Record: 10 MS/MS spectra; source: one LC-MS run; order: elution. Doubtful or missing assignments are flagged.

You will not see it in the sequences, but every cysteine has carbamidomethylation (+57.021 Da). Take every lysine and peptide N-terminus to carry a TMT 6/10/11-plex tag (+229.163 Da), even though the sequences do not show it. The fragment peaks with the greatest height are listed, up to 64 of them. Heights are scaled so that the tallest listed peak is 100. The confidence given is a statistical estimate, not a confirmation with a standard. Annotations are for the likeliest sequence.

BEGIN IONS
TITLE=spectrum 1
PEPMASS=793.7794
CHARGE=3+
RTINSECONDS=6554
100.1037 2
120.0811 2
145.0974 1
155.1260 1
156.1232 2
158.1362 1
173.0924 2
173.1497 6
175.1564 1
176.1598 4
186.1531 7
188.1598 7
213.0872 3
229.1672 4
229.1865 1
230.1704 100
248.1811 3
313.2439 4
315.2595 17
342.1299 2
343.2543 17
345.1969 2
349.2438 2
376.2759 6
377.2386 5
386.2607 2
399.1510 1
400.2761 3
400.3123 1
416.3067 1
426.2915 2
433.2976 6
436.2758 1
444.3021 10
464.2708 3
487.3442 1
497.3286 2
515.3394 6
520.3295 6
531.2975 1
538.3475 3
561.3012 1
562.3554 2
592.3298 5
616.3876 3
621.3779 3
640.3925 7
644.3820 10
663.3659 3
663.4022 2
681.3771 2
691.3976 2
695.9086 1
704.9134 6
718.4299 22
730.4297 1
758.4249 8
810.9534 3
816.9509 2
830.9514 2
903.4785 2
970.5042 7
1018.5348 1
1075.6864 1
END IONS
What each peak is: 376.2759 -> y1, 433.2976 -> y2, 520.3295 -> y3, 621.3779 -> y4, 718.4299 -> y5, 1075.6864 -> y6, 538.3475 -> y6^2, 640.3925 -> y8^2, 704.9134 -> y9^2, 810.9534 -> y11^2, 1018.5348 -> y15^2, 343.2543 -> b1, 444.3021 -> b2, 515.3394 -> b3, 644.3820 -> b4, 758.4249 -> b5, 970.5042 -> b7, 830.9514 -> b11^2, 695.9086 -> y9-H2O^2, 426.2915 -> b2-H2O, 497.3286 -> b3-H2O, 315.2595 -> a1, 416.3067 -> a2, 487.3442 -> a3, 616.3876 -> a4, 730.4297 -> a5, 145.0974 -> internal-TA-CO, 173.0924 -> internal-TA, 213.0872 -> internal-PD, 342.1299 -> internal-PDE, 399.1510 -> internal-PDEG, 562.3554 -> internal-GFK, 691.3976 -> internal-EGFK, 903.4785 -> internal-PDEGFK, 120.0811 -> F immonium, 230.1704 -> whole tag
Proposed peptide: ITAENPDEGFKPTSGK isolated at M+1 [firm]
Calculated monoisotopic mass: 2377.3098 Da
Matched intensity: 78%
Protein's organism: Emiliania huxleyi

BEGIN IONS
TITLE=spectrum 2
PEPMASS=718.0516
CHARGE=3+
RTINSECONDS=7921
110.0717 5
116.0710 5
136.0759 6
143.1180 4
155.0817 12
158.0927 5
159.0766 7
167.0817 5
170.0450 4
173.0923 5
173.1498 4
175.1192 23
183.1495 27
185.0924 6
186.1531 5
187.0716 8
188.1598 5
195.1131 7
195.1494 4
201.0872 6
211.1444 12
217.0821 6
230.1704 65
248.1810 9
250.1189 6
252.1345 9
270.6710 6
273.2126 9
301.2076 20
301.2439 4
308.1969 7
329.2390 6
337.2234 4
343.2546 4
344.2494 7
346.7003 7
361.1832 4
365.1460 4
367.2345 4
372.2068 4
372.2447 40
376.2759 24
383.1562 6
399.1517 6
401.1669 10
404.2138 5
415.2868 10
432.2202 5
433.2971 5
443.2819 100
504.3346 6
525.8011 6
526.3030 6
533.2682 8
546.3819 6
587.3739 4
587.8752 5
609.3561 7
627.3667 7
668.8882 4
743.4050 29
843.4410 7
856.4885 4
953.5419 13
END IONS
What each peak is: 175.1192 -> y1, 361.1832 -> y3, 432.2202 -> y4, 533.2682 -> y5, 743.4050 -> y7, 372.2068 -> y7^2, 856.4885 -> y8, 953.5419 -> y9, 525.8011 -> y10^2, 301.2076 -> b1, 372.2447 -> b2, 443.2819 -> b3, 627.3667 -> b5, 843.4410 -> b7, 158.0927 -> y1-NH3, 609.3561 -> b5-H2O, 273.2126 -> a1, 344.2494 -> a2, 415.2868 -> a3, 155.0817 -> internal-GP, 159.0766 -> internal-DA-CO, 167.0817 -> internal-PS-H2O, 173.0923 -> internal-TA, 183.1495 -> internal-PL-CO, 185.0924 -> internal-PS, 187.0716 -> internal-DA, 195.1131 -> internal-PP, 201.0872 -> internal-AE, 211.1444 -> internal-PL, 217.0821 -> internal-TD, 252.1345 -> internal-GPP, 308.1969 -> internal-PPL, 401.1669 -> internal-PSTD, 230.1704 -> whole tag, 526.3030 -> y10^2 13C
Proposed peptide: AAAPSTDAEGPPLPLTAGER isolated at M+2 [firm]
Calculated monoisotopic mass: 2149.1218 Da
Matched intensity: 75%

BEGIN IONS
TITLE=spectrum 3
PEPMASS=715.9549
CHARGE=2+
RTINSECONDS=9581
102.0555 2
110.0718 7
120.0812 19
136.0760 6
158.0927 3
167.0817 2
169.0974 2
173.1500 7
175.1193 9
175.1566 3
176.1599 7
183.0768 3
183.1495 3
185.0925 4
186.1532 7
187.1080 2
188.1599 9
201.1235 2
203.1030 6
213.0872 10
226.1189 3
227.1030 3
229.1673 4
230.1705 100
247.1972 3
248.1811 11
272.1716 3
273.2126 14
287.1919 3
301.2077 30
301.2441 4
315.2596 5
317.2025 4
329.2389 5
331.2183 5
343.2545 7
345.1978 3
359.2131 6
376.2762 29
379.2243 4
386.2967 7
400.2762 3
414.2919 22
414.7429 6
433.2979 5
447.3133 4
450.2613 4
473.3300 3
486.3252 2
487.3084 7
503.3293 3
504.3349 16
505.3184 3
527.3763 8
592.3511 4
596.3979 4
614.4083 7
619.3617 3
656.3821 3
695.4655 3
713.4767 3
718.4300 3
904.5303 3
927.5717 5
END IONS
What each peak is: 376.2762 -> y1, 504.3349 -> y2, 619.3617 -> y3, 718.4300 -> y4, 904.5303 -> y6, 301.2077 -> b1, 414.2919 -> b2, 527.3763 -> b3, 614.4083 -> b4, 713.4767 -> b5, 927.5717 -> b7, 486.3252 -> y2-H2O, 487.3084 -> y2-NH3, 596.3979 -> b4-H2O, 695.4655 -> b5-H2O, 273.2126 -> a1, 386.2967 -> a2, 230.1705 -> whole tag
Proposed peptide: ALLSVVDQK [firm]
Calculated monoisotopic mass: 1429.8910 Da
Matched intensity: 54%

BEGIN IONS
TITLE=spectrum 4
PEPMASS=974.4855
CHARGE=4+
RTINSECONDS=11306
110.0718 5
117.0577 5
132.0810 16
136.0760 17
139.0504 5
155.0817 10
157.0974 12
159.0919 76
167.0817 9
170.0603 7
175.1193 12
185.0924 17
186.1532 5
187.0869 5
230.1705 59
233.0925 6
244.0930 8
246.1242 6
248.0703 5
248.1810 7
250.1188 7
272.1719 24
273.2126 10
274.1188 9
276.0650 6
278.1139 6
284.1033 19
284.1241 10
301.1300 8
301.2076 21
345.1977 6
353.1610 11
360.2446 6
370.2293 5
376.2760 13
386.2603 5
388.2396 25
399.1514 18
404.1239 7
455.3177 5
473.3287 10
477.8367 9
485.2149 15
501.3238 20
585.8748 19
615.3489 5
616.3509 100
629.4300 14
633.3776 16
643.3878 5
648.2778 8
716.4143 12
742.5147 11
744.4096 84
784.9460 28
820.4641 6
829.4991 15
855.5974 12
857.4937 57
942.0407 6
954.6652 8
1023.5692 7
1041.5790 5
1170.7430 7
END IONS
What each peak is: 175.1193 -> y1, 272.1719 -> y2, 629.4300 -> y3, 742.5147 -> y4, 855.5974 -> y5, 954.6652 -> y6, 477.8367 -> y6^2, 1170.7430 -> y8, 585.8748 -> y8^2, 643.3878 -> y9^2, 784.9460 -> y12^2, 820.4641 -> y13^2, 301.2076 -> b1, 388.2396 -> b2, 501.3238 -> b3, 616.3509 -> b4, 744.4096 -> b5, 857.4937 -> b6, 1041.5790 -> b8, 370.2293 -> b2-H2O, 1023.5692 -> b8-H2O, 273.2126 -> a1, 360.2446 -> a2, 473.3287 -> a3, 716.4143 -> a5, 829.4991 -> a6, 155.0817 -> internal-PG, 157.0974 -> internal-PS-CO, 167.0817 -> internal-PS-H2O, 185.0924 -> internal-PS, 244.0930 -> internal-DQ, 246.1242 -> internal-SW-CO, 248.0703 -> internal-SC, 250.1188 -> internal-NY-CO, 274.1188 -> internal-SW, 276.0650 -> internal-CD, 278.1139 -> internal-NY, 284.1241 -> internal-PGE, 301.1300 -> internal-WN, 399.1514 -> internal-PGED, 404.1239 -> internal-CDQ, 455.3177 -> internal-KP, 485.2149 -> internal-PSWN, 648.2778 -> internal-PSWNY, 136.0760 -> Y immonium, 159.0919 -> W immonium, 230.1705 -> whole tag
Proposed peptide: ASLDQLPSWNYDGSSCDQAPGEDSEVIIKPR isolated at M+2 [firm]
Calculated monoisotopic mass: 3891.8991 Da
Matched intensity: 86%

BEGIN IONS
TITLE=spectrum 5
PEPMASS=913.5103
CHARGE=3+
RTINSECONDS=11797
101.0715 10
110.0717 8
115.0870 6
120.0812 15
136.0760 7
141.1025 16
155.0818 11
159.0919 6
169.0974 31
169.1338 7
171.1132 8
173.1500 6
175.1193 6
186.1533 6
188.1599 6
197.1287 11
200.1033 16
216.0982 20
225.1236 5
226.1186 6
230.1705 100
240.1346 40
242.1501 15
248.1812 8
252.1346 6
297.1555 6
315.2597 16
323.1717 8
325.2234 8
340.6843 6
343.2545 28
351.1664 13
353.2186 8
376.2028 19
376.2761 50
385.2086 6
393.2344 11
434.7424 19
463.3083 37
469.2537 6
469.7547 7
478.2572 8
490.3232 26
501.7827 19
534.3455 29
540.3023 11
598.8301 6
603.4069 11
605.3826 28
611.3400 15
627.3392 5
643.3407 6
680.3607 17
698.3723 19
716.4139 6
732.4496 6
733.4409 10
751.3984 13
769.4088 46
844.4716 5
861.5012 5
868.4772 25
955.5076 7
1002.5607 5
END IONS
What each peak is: 376.2761 -> y1, 463.3083 -> y2, 534.3455 -> y3, 605.3826 -> y4, 733.4409 -> y5, 861.5012 -> y6, 393.2344 -> b1, 540.3023 -> b2, 611.3400 -> b3, 698.3723 -> b4, 769.4088 -> b5, 868.4772 -> b6, 955.5076 -> b7, 716.4139 -> y5-NH3, 844.4716 -> y6-NH3, 680.3607 -> b4-H2O, 751.3984 -> b5-H2O, 200.1033 -> internal-GAA, 240.1346 -> internal-PAA, 242.1501 -> internal-LGA, 297.1555 -> internal-AQP, 353.2186 -> internal-PAAL, 101.0715 -> Q immonium, 120.0812 -> F immonium, 136.0760 -> Y immonium, 230.1705 -> whole tag
Proposed peptide: YFASAVSQLGAAQPAALQQAASK isolated at M+2 [firm]
Calculated monoisotopic mass: 2735.5012 Da
Matched intensity: 58%
Protein's organism: Emiliania huxleyi

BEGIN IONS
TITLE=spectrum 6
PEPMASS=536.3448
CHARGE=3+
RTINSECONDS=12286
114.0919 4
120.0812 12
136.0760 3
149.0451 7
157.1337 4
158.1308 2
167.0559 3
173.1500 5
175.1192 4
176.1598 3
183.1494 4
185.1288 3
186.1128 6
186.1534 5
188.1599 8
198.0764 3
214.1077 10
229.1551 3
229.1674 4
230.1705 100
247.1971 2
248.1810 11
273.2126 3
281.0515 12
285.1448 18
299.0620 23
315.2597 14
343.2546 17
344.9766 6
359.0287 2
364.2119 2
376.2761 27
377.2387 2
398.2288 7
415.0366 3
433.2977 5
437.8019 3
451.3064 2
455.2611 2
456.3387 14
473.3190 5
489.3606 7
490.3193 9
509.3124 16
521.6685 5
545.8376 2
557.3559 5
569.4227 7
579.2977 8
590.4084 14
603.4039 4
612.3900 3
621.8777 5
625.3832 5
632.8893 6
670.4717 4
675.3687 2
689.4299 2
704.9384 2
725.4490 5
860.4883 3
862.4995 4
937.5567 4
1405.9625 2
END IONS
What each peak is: 376.2761 -> y1, 489.3606 -> y2, 590.4084 -> y3, 364.2119 -> y4^2, 937.5567 -> y6, 632.8893 -> y9^2, 343.2546 -> b1, 456.3387 -> b2, 569.4227 -> b3, 670.4717 -> b4, 315.2597 -> a1, 230.1705 -> whole tag
Proposed peptide: ILITPLDTLK with a sodium ion in place of a proton (+21.982 Da) (unlocalised) [good]

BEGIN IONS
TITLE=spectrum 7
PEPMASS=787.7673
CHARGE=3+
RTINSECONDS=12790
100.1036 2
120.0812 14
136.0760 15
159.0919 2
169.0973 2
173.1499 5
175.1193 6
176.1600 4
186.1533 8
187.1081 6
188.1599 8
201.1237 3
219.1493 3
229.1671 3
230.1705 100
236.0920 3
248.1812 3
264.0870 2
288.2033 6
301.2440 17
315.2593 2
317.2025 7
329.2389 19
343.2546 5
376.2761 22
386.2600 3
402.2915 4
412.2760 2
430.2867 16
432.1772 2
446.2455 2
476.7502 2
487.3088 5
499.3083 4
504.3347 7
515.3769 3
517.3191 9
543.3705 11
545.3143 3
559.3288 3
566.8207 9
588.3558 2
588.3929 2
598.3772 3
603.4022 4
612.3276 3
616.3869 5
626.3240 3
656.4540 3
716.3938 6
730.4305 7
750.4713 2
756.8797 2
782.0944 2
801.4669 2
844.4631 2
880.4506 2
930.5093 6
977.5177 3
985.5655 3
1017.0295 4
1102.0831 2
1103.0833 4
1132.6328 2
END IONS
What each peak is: nothing assigned
Proposed peptide: unidentified

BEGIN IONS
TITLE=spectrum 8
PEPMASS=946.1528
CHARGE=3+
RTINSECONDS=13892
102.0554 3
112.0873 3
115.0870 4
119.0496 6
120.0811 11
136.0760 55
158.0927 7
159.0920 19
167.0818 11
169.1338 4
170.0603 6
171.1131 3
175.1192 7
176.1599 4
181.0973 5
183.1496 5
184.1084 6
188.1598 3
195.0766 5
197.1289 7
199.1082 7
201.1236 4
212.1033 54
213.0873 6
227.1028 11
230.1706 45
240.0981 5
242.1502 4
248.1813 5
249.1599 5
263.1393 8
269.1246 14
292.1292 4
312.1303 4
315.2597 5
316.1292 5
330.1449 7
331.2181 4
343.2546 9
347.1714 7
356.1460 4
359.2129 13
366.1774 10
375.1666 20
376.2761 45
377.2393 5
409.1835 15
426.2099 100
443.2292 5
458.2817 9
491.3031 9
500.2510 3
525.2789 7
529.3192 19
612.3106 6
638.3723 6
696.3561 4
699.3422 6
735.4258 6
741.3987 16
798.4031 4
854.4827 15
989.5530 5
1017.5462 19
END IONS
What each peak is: 376.2761 -> y1, 491.3031 -> y2, 638.3723 -> y3, 798.4031 -> y4, 359.2129 -> b1, 458.2817 -> b2, 529.3192 -> b3, 741.3987 -> b5, 854.4827 -> b6, 1017.5462 -> b7, 331.2181 -> a1, 989.5530 -> a7, 242.1502 -> internal-IGA, 375.1666 -> internal-YPN, 102.0554 -> E immonium, 120.0811 -> F immonium, 136.0760 -> Y immonium, 230.1706 -> whole tag
Proposed peptide: EVAPDLYPNYIGAIYECFDK isolated at M+1 [firm]
Calculated monoisotopic mass: 2834.4243 Da
Matched intensity: 41%

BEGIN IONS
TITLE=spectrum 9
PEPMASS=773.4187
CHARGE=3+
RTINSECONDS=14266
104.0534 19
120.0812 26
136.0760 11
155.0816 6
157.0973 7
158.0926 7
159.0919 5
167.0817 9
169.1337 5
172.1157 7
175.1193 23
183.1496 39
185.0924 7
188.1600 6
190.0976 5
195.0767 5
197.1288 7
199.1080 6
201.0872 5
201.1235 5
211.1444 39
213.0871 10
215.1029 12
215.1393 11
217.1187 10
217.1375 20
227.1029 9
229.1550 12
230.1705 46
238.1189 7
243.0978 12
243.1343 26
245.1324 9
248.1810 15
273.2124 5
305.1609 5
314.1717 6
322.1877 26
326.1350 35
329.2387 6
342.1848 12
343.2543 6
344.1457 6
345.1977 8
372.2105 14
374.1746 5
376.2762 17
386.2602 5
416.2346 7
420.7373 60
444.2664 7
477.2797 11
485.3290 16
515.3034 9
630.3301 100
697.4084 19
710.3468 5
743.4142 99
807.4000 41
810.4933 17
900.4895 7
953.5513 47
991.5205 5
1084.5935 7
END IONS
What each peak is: 175.1193 -> y1, 322.1877 -> y2, 710.3468 -> y6, 807.4000 -> y7, 991.5205 -> y9, 345.1977 -> b1, 416.2346 -> b2, 515.3034 -> b3, 630.3301 -> b4, 743.4142 -> b5, 953.5513 -> b7, 1084.5935 -> b8, 158.0926 -> y1-NH3, 305.1609 -> y2-NH3, 157.0973 -> internal-PS-CO, 167.0817 -> internal-PS-H2O, 183.1496 -> internal-IP-CO, 185.0924 -> internal-PS, 201.0872 -> internal-EA, 211.1444 -> internal-IP, 215.1029 -> internal-VD, 215.1393 -> internal-LE-CO, 217.1375 -> internal-LM-CO, 243.1343 -> internal-LE, 245.1324 -> internal-LM, 314.1717 -> internal-LEA, 342.1848 -> internal-PLM, 374.1746 -> internal-MLE, 104.0534 -> M immonium, 120.0812 -> F immonium, 230.1705 -> whole tag
Proposed peptide: DAVDIPLMLEALPSATEFR isolated at M+1 [firm]
Calculated monoisotopic mass: 2316.2238 Da
Matched intensity: 65%

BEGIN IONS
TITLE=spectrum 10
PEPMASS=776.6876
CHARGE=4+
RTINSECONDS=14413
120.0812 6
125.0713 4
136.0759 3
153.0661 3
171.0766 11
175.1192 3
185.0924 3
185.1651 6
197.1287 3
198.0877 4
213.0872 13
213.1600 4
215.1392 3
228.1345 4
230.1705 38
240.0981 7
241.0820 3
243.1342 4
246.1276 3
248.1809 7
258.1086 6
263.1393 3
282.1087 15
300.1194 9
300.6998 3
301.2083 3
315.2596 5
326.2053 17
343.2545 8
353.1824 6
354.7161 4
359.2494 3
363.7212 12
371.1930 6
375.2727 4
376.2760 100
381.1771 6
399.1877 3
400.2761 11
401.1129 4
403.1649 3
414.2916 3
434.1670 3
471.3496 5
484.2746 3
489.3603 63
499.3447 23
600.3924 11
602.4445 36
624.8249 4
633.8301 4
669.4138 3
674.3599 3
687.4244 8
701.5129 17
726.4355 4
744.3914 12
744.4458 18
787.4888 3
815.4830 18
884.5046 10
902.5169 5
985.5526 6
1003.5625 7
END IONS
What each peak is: 376.2760 -> y1, 489.3603 -> y2, 602.4445 -> y3, 701.5129 -> y4, 343.2545 -> b1, 400.2761 -> b2, 499.3447 -> b3, 600.3924 -> b4, 687.4244 -> b5, 744.4458 -> b6, 815.4830 -> b7, 902.5169 -> b8, 1003.5625 -> b9, 359.2494 -> y1-NH3, 669.4138 -> b5-H2O, 726.4355 -> b6-H2O, 884.5046 -> b8-H2O, 985.5526 -> b9-H2O, 315.2596 -> a1, 471.3496 -> a3, 787.4888 -> a7, 185.0924 -> internal-PD-CO, 185.1651 -> internal-LV-CO, 213.0872 -> internal-PD, 213.1600 -> internal-LV, 215.1392 -> internal-LE-CO, 228.1345 -> internal-VQ, 240.0981 -> internal-QE-H2O, 243.1342 -> internal-LE, 258.1086 -> internal-QE, 282.1087 -> internal-PDS-H2O, 300.1194 -> internal-PDS, 353.1824 -> internal-LEQ-H2O, 371.1930 -> internal-LEQ, 399.1877 -> internal-PDSV, 403.1649 -> internal-ECL, 484.2746 -> internal-LEQL, 230.1705 -> whole tag
Proposed peptide: IGVTSGASTPDSVVQECLEQLVLLK isolated at M+2 [firm]
Calculated monoisotopic mass: 3100.7095 Da
Matched intensity: 79%
Protein's organism: Emiliania huxleyi

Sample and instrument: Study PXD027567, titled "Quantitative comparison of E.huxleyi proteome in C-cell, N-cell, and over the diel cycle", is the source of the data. Origin (species): Emiliania huxleyi. Quantitative TMT proteomics of whole-cell Emiliania huxleyi proteome over a 24 hour light/dark cycle, and comparing calcifying C-cells with non-calcifying N-cells. The design samples time points across the diel cycle. Peptides were generated by digestion with trypsin. The instrument in this experiment was Q Exactive HF; ions were fragmented by HCD.